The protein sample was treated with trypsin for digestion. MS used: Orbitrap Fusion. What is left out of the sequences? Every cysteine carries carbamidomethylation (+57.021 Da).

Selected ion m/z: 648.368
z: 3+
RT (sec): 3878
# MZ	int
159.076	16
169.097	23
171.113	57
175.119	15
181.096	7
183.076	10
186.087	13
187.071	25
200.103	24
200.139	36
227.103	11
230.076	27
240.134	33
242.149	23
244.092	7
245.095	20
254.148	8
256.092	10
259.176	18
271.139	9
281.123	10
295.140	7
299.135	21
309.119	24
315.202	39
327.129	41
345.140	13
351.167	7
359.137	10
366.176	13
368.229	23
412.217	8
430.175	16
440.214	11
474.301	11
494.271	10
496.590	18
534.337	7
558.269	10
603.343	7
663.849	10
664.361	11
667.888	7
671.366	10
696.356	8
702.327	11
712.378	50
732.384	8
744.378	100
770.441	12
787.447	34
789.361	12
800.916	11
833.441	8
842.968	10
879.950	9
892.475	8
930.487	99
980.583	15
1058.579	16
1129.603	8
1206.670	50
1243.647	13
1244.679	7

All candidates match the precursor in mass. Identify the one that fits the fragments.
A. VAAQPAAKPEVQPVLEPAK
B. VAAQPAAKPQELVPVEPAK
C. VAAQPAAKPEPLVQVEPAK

VAAQPAAKPEPLVQVEPAK, option C. b and y ions with a match: 7 for A, 6 for B and 9 for C.

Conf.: almost certain
Peak assignments:
171.113 b(2)
200.139 y(2)-H2O
240.134 PAA internal
242.149 b(3)
271.139 AAQ internal
315.202 y(3)
368.229 PAAK internal
664.361 PEPLVQ internal
667.888 y(12)²⁺
671.366 y(6)
770.441 y(7)
787.447 y(15)²⁺
842.968 y(16)-NH3²⁺
980.583 y(9)
1206.670 y(11)
Further peaks fit a co-eluting peptide: ADGTIPM[Oxidation]NAKPTEEISVR (3+, m/z 648.99): y(1) 175.119, b(2) 187.071, b(3) 244.092, b(4) 345.140, y(4) 474.301, y(5) 603.343, y(6) 732.384, y(7) 833.441, y(8) 930.487, y(9) 1058.579